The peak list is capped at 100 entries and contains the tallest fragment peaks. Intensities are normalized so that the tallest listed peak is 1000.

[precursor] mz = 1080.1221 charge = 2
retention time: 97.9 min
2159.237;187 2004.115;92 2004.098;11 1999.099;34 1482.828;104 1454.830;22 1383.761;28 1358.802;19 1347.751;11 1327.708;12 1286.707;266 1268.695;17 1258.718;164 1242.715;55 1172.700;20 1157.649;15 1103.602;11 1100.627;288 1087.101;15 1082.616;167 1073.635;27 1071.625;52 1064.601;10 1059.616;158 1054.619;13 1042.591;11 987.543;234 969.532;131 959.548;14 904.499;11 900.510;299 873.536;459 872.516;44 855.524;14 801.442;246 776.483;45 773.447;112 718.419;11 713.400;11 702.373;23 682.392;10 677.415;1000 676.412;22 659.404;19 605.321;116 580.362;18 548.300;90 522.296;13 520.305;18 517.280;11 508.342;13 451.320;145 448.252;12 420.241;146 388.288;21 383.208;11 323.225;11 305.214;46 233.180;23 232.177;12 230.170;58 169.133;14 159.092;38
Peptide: [+304.2071]-DQGPVVSLWPVPEK[+304.2071]
Conf.: high
PTMs: a TMTpro tag on the N-terminus and a TMTpro tag on K14
Molecular formula: C88[13C]14H161N19[15N]4O27
Intensity explained: 90%
Bonds covered: 13 of 13
Protein's organism: Rattus norvegicus
Peak labels:
677.415,y3
873.536,y5
900.510,b6
1100.627,b8
1286.707,b9
801.442,b5
987.543,b7
2159.237,p
1082.616,b8-H2O
1258.718,a9
1059.616,y6
420.241,b1
451.320,y1
969.532,b7-H2O
605.321,b3
773.447,a5
1482.828,b11
548.300,b2
1242.715,y8-NH3
305.214,tag ion
776.483,y4
872.516,a6
159.092,imm W
1383.761,b10
702.373,b4
1454.830,a11
1172.700,y7
1358.802,y9
659.404,y3-H2O
520.305,a2
580.362,y2
1268.695,b9-H2O
959.548,a7
855.524,y5-H2O
1042.591,y6-NH3
383.208,int WPV
682.392,int PVVSLW

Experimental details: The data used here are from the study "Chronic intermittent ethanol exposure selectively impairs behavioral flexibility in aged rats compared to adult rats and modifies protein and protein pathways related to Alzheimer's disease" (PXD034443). Species: Rattus norvegicus. Conditions of this sample: material: hippocampus; time: young adult (8 weeks old at start); tmt mix: ethanol gavage and water gavage rats; fraction: 7. Enzyme used for proteolysis: trypsin. Measurements were performed with Q Exactive HF as the instrument.